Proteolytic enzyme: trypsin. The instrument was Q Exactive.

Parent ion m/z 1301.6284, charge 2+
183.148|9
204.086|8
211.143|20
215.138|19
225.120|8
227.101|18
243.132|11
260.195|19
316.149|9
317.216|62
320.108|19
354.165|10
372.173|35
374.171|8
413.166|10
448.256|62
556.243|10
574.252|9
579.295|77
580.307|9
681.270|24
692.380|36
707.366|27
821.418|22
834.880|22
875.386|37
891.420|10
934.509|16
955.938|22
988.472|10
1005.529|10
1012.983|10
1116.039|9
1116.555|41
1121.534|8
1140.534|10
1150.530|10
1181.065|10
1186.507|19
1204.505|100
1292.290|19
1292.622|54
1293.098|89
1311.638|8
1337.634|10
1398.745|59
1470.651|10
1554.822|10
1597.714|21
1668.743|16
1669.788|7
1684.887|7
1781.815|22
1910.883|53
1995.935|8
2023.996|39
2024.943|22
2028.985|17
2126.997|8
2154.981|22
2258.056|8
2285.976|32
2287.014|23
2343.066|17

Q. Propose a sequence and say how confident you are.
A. EIEMASEEERPPAQALEIMMGLK - very strong

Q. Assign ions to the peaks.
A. 260.195 is y2 | 317.216 is y3 | 448.256 is y4 | 579.295 is y5 | 692.380 is y6 | 821.418 is y7 | 934.509 is y8 | 1005.529 is y9 | 1398.745 is y13 | 1554.822 is y14 | 2028.985 is y18 | 1116.039 is y20++ | 243.132 is b2 | 372.173 is b3 | 574.252 is b5 | 1204.505 is b10 | 1597.714 is b14 | 1668.743 is b15 | 834.880 is b15++ | 1781.815 is b16 | 891.420 is b16++ | 1910.883 is b17 | 955.938 is b17++ | 2154.981 is b19 | 2343.066 is b21 | 1116.555 is y10-NH3 | 225.120 is b2-H2O | 354.165 is b3-H2O | 556.243 is b5-H2O | 1186.507 is b10-H2O | 215.138 is a2 | 2126.997 is a19 | 1292.622 is prec-H2O++ | 1293.098 is prec-NH3++ | 320.108 is int. MMG | 374.171 is int. IEM

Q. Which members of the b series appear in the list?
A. b2, b3, b5, b10, b14, b15, b16, b17, b19 and b21.

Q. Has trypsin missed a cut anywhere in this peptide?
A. No missed sites.

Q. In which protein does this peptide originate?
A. Microtubule-associated protein (MAP4, F7BEU8, Macaca mulatta), residues 233 to 255; it is shared, with other genes numbering 2.